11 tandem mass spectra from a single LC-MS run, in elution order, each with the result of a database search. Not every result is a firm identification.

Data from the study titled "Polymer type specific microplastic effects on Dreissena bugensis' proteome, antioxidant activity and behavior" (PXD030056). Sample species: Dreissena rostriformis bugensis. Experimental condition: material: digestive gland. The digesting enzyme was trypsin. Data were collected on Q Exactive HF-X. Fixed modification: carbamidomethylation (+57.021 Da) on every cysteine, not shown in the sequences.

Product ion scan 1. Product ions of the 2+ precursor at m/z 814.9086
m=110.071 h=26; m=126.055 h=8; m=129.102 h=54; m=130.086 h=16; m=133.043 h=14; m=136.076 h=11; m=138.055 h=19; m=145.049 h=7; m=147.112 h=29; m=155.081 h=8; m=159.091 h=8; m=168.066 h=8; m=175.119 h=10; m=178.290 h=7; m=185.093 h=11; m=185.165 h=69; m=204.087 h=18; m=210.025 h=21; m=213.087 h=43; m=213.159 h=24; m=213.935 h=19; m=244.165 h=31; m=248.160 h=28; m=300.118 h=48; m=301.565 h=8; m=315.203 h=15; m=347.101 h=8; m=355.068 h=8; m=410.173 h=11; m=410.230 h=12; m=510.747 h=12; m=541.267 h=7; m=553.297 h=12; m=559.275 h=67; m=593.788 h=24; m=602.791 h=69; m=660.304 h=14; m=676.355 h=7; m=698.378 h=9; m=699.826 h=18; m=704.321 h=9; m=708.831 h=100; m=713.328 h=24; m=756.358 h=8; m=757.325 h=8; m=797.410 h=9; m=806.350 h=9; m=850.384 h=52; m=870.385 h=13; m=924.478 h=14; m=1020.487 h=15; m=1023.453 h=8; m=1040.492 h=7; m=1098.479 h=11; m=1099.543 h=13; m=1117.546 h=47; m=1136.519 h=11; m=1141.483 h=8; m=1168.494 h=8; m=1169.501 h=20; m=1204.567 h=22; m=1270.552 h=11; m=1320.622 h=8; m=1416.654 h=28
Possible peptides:
* LVPN(deam)SPGIHCYAATK, 0.90
Assignments: 110.071 Imm-H, 129.102 y1-18, 130.086 y1-17, 133.043 Imm-C(cam), 136.076 Imm-Y, 147.112 y1, 155.081 int. PG, 185.093 int. SP, 185.165 a2, 213.087 int. PN(deam), 213.159 b2, 248.160 y2, 300.118 int. PN(deam)S, 510.747 y9(2+), 553.297 y5, 559.275 y10(2+), 593.788 y11-18(2+), 602.791 y11(2+), 660.304 y12(2+), 699.826 y13-18(2+), 708.831 y13(2+), 713.328 y6, 850.384 y7, 1020.487 y9, 1117.546 y10, 1204.567 y11, 1416.654 y13

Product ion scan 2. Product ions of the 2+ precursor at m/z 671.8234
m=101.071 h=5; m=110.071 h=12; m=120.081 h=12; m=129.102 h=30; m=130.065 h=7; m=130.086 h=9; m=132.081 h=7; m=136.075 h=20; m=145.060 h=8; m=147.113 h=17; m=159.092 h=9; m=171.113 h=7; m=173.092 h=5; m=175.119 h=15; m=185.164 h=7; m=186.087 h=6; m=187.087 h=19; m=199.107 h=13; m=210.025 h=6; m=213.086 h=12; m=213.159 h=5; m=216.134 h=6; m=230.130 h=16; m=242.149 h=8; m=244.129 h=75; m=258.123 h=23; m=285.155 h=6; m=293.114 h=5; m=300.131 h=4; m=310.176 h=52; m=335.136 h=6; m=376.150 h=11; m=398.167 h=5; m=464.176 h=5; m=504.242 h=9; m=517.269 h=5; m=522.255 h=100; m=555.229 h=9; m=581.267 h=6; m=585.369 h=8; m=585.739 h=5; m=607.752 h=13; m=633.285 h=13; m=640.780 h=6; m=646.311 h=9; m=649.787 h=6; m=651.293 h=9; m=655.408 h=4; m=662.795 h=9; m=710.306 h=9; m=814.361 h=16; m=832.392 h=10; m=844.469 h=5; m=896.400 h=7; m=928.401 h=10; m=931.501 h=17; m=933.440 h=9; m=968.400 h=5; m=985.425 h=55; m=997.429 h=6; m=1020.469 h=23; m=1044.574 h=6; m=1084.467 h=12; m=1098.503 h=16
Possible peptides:
* SGVLGNYEPDYK at M+1, 0.99
Assignments: 129.102 y1-18, 130.086 y1-17, 136.075 Imm-Y, 145.060 b2, 147.113 y1, 171.113 int. LG, 185.164 int. VL-28, 213.086 int. PD, 213.159 int. VL, 216.134 a3, 244.129 b3, 285.155 int. LGN, 293.114 int. YE, 310.176 y2, 335.136 int. GNY, 376.150 int. PDY, 464.176 int. GNYE, 504.242 y4-18, 522.255 y4, 633.285 y5-18, 651.293 y5, 814.361 y6, 928.401 y7, 968.400 y8-17, 985.425 y8, 1098.503 y9

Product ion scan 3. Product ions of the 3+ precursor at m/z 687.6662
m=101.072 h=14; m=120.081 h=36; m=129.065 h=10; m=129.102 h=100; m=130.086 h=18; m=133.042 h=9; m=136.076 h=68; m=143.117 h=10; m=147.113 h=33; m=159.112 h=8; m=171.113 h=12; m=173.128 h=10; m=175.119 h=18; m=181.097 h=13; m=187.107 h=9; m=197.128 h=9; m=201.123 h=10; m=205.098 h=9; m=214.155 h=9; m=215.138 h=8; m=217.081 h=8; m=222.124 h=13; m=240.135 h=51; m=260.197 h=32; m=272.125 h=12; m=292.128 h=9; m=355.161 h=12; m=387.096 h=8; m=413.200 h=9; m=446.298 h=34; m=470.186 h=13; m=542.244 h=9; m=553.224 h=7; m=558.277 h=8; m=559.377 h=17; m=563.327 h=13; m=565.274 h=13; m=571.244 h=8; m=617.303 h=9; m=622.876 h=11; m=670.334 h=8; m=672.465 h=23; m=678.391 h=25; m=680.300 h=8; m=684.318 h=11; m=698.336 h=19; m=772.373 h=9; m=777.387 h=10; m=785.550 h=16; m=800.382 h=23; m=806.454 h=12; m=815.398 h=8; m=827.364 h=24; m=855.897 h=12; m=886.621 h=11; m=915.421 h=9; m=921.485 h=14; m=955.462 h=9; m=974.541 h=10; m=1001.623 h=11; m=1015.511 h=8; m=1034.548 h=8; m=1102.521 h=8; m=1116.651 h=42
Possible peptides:
* VAYQGFGSGCIDKDAFGLR, 0.90
Assignments: 101.072 Imm-Q, 120.081 Imm-F, 133.042 Imm-C(cam), 136.076 Imm-Y, 143.117 a2, 171.113 b2, 175.119 y1, 292.128 int. FGS, 563.327 y5, 617.303 y11-18(2+), 698.336 y13(2+), 800.382 y15(2+), 806.454 y7, 855.897 y16-17(2+), 921.485 y8, 1034.548 y9

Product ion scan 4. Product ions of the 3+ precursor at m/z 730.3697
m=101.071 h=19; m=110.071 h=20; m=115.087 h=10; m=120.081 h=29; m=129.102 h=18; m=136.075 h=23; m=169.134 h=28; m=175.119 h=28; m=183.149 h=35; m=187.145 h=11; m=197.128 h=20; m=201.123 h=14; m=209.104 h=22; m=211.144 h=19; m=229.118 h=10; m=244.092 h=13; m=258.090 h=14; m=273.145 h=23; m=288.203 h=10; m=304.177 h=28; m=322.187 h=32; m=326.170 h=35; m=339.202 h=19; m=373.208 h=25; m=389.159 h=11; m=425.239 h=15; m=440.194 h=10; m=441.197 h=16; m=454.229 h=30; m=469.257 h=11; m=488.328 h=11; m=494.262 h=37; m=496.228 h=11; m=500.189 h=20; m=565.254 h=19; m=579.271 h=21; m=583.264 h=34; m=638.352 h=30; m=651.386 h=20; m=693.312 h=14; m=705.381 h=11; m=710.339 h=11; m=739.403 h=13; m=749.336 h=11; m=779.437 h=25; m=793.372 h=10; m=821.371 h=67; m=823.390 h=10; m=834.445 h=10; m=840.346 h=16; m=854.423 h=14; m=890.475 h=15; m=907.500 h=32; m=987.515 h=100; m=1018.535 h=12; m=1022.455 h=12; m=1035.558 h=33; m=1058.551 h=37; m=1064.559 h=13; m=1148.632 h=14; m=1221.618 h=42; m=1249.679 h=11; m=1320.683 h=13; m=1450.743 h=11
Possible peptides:
* HMNLSPCVTLQQQYSLLR at M+1, 0.99
Assignments: 101.071 Imm-Q, 110.071 Imm-H, 136.075 Imm-Y, 175.119 y1, 288.203 y2, 496.228 b4, 565.254 b5-18, 583.264 b5, 651.386 y5, 779.437 y6, 840.346 b7, 890.475 y7-17, 907.500 y7, 1018.535 y8-17, 1022.455 b9-18, 1035.558 y8, 1148.632 y9, 1249.679 y10

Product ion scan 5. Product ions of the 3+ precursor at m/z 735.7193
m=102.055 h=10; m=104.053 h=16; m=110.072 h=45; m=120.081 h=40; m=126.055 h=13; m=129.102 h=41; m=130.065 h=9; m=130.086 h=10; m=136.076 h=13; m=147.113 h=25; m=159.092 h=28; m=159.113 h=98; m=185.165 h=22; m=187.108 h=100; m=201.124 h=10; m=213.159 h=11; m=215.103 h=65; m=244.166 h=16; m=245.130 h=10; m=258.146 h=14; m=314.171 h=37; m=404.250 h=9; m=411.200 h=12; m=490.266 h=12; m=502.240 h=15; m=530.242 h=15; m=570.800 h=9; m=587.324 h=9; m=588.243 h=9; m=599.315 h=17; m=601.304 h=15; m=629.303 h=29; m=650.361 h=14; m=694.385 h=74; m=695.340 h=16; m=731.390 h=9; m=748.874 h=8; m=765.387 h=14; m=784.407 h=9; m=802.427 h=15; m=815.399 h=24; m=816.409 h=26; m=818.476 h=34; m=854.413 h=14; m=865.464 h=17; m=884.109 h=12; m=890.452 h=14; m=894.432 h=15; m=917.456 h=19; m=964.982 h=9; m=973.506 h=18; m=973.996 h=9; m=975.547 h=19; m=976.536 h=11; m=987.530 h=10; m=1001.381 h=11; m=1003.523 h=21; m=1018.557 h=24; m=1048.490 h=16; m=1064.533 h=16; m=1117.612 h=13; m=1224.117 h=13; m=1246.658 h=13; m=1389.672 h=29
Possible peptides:
* DVVIADSGSLEVAEPFAVEKK at M+2, 0.90
Assignments: 102.055 Imm-E, 120.081 Imm-F, 129.102 y1-18, 130.086 y1-17, 147.113 y1, 187.108 a2, 215.103 b2, 258.146 int. GSL, 314.171 b3, 404.250 y3, 818.476 y7, 1018.557 y9, 1246.658 y11
Looks chimeric with: WRYPSLSLHGIEGAFSGAGAK (3+), giving 765.387 y9, 890.452 b7, 894.432 y10, 1064.533 y12

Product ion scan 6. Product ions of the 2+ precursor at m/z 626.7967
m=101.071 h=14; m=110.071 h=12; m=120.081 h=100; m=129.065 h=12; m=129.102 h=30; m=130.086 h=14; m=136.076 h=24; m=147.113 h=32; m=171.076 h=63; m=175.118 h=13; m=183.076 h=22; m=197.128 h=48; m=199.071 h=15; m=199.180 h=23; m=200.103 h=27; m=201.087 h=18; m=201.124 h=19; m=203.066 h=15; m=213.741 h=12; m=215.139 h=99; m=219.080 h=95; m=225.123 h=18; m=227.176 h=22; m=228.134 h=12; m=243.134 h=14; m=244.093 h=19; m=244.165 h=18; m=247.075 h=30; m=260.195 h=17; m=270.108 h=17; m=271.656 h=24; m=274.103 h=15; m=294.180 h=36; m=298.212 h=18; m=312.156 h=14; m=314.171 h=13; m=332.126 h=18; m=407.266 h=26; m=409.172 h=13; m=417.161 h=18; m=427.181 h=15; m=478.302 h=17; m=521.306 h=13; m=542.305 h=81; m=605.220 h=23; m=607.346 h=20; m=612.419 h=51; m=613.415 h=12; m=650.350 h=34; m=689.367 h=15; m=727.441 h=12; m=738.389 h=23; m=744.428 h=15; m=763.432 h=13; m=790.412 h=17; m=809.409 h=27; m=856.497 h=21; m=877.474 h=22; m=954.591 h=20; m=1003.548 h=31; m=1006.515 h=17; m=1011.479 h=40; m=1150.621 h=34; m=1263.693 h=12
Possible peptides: no reliable match

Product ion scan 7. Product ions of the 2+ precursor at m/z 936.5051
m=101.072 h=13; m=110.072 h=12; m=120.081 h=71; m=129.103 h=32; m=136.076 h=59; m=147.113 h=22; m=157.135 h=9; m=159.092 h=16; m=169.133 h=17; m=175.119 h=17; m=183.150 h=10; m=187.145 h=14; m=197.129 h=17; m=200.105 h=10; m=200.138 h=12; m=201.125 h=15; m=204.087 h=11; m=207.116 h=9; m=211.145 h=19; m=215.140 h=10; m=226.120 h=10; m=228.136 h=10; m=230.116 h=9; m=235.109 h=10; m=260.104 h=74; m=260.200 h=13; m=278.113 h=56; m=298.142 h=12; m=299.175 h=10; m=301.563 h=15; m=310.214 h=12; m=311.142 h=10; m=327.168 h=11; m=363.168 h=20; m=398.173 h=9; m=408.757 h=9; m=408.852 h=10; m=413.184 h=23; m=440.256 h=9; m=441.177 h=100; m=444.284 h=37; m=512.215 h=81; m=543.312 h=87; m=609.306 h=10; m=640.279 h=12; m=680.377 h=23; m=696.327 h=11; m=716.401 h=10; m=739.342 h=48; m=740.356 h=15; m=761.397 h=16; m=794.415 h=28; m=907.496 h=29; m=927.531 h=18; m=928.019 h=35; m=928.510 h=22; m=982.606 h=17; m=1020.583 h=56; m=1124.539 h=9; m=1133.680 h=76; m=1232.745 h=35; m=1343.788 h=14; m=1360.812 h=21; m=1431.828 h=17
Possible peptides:
* (carb)-SFYAQVIILNHPGEIK, 0.90
Assignments: 101.072 Imm-Q, 110.072 Imm-H, 120.081 Imm-F, 129.103 y1-18, 136.076 Imm-Y, 147.113 y1, 200.105 int. AQ, 200.138 int. QV-28, 228.136 int. QV, 235.109 int. YA, 260.104 b2-18, 260.200 y2, 278.113 b2, 311.142 int. FY, 363.168 int. YAQ, 413.184 a3, 441.177 b3, 512.215 b4, 543.312 y5, 640.279 b5, 680.377 y6, 739.342 b6, 794.415 y7, 907.496 y8, 1020.583 y9, 1133.680 y10, 1232.745 y11, 1343.788 y12-17, 1360.812 y12, 1431.828 y13

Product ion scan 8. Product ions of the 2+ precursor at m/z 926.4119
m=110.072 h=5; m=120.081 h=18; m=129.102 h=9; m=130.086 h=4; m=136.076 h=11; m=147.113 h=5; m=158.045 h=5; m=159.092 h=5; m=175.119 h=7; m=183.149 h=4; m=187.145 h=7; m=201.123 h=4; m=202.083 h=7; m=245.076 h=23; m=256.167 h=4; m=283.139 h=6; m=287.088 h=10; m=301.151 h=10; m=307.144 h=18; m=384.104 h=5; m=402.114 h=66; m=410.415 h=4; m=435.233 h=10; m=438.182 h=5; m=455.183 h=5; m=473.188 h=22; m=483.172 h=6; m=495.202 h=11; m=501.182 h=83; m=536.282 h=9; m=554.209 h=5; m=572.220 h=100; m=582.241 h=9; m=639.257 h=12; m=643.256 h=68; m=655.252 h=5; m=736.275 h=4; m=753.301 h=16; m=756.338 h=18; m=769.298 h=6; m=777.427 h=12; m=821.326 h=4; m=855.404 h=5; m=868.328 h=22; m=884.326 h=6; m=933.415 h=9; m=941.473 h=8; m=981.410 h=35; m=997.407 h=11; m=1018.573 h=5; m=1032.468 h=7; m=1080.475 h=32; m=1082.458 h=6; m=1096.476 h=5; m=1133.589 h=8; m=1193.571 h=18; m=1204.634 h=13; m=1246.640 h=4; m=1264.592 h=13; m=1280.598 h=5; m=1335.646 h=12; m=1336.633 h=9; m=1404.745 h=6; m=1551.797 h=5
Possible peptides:
* DSDFPPIVLDNGSGMCK, 0.99
Assignments: 120.081 Imm-F, 129.102 y1-18, 130.086 y1-17, 147.113 y1, 202.083 int. GSG, 307.144 y2, 438.182 y3, 495.202 y4, 582.241 y5, 639.257 y6, 736.275 y7-17, 753.301 y7, 868.328 y8, 981.410 y9, 1080.475 y10, 1193.571 y11

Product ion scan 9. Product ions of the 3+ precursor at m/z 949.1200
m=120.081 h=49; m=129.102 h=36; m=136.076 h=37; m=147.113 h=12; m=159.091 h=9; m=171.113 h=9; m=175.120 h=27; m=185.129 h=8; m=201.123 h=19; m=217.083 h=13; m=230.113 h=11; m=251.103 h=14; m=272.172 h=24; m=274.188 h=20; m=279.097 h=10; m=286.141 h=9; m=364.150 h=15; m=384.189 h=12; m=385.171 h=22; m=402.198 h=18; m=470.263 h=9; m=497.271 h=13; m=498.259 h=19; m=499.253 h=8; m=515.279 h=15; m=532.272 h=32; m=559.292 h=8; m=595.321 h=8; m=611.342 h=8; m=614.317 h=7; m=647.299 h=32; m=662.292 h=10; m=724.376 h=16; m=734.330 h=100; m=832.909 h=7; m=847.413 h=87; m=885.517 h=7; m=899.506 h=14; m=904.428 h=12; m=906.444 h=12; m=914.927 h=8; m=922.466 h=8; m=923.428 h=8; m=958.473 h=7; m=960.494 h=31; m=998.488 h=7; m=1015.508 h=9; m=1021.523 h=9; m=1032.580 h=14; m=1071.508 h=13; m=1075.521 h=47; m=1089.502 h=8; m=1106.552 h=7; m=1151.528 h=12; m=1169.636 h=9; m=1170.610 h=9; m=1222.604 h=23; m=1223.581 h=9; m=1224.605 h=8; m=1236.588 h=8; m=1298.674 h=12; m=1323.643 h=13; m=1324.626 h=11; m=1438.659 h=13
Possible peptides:
* QTVAILN(deam)DTGIDYDTFDILSDEEVR at M+2, 0.85
* something else, 0.15
Assignments: 120.081 Imm-F, 136.076 Imm-Y, 171.113 int. VA, 175.120 y1, 185.129 int. AI, 201.123 int. TV, 217.083 int. DT, 230.113 b2, 251.103 int. DY-28, 274.188 y2, 279.097 int. DY, 286.141 int. GID, 364.150 int. DTF, 532.272 y4, 647.299 y5, 724.376 b7-17, 734.330 y6, 847.413 y7, 960.494 y8, 1075.521 y9, 1222.604 y10, 1224.605 b12-18, 1323.643 y11, 1438.659 y12

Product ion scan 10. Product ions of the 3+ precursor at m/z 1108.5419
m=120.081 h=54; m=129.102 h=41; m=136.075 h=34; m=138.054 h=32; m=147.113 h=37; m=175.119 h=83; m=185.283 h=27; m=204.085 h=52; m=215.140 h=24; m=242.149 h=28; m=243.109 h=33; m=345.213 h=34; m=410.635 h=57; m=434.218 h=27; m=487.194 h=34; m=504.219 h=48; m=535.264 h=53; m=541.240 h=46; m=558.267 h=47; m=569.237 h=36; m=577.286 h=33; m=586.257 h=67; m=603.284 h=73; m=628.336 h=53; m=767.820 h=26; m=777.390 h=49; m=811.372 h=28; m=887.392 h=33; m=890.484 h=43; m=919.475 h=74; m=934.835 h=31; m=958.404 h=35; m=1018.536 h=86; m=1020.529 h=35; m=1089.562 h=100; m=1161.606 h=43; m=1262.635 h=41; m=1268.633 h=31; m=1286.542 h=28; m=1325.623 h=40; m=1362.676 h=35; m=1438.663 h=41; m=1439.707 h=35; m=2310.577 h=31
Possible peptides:
* NAGNFVPYPDDLEQIANTTTAAGALELTCVR at M+2, 0.85
* something else, 0.15
Assignments: 120.081 Imm-F, 136.075 Imm-Y, 175.119 y1, 215.140 int. LT, 242.149 int. QI, 243.109 b3, 434.218 y3, 487.194 b5-17, 504.219 b5, 535.264 y4, 586.257 b6-17, 603.284 b6, 777.390 y6, 890.484 y7, 1018.536 y9, 1089.562 y10

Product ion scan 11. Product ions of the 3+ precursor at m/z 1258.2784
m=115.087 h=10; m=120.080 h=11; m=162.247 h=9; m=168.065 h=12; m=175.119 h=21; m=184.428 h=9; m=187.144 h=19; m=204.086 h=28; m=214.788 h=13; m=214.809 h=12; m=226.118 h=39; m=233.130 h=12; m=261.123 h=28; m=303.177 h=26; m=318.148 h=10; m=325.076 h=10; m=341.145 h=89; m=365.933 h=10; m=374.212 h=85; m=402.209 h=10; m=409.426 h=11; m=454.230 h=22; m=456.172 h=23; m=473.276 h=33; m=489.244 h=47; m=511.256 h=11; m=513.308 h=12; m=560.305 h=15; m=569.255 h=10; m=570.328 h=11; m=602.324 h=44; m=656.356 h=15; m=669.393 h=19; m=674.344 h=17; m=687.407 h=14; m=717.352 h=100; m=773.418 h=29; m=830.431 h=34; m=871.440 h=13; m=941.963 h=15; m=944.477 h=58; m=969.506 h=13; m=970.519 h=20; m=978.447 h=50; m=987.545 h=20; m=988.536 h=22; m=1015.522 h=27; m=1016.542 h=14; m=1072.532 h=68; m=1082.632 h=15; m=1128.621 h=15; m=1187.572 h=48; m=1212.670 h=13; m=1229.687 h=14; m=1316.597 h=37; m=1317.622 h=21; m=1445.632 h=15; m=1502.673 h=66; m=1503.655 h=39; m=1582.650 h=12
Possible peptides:
* TLPYLVSNVIELLDMDPQDLGEEDGANIDLDAQR at M+1, 0.95
Assignments: 175.119 y1, 187.144 a2, 226.118 int. PQ, 233.130 int. PY-28, 261.123 int. PY, 303.177 y2, 341.145 int. DPQ, 374.212 y3, 454.230 int. PQDL, 456.172 int. DPQD, 473.276 int. PYLV, 489.244 y4, 560.305 int. PYLVS, 570.328 b5-18, 602.324 y5, 669.393 b6-18, 687.407 b6, 717.352 y6, 830.431 y7, 871.440 b8-17, 944.477 y8, 970.519 b9-17, 978.447 y18(2+), 987.545 b9, 1015.522 y9, 1072.532 y10, 1082.632 b10-18, 1187.572 y11, 1212.670 b11-17, 1229.687 b11, 1316.597 y12, 1445.632 y13, 1502.673 y14